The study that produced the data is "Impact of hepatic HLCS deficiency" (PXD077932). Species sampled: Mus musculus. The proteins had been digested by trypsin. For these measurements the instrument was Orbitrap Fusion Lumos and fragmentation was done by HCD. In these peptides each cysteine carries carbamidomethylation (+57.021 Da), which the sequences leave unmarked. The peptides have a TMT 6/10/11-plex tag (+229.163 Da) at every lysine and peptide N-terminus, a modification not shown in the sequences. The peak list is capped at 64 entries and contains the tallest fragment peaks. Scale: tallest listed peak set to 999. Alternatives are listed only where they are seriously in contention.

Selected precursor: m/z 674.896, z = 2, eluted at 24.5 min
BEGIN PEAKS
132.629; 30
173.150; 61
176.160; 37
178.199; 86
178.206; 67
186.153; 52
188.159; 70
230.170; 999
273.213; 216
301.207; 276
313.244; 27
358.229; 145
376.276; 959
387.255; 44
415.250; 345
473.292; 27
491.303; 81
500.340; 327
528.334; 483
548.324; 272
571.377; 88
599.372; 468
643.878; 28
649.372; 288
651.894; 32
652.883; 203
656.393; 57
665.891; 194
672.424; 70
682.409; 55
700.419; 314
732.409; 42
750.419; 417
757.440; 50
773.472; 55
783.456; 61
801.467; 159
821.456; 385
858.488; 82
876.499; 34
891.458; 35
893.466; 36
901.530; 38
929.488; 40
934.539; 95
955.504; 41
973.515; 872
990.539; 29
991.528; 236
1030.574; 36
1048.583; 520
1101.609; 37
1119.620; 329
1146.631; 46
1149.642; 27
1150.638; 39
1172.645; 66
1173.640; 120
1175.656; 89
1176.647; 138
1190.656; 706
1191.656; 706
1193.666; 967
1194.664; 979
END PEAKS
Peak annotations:
ion	m/z
y1	376.276
y2	491.303
y3	548.324
y4	649.372
y5	750.419
y6	821.456
y7	934.539
y9	1048.583
b1	301.207
b2	358.229
b3	415.250
b4	528.334
b5	599.372
b6	700.419
b7	801.467
b8	858.488
b9	973.515
y2-H2O	473.292
y5-H2O	732.409
y9-H2O	1030.574
b6-H2O	682.409
b7-H2O	783.456
b9-H2O	955.504
a1	273.213
a3	387.255
a4	500.340
a5	571.377
a6	672.424
a7	773.472
prec-H2O 2+	665.891
whole tag	230.170
Best match: AGGLATTGDK
Certainty: secure
Monoisotopic mass: 1347.7764 Da; Matched intensity: 60%; Backbone bonds with an ion: 9 of 9; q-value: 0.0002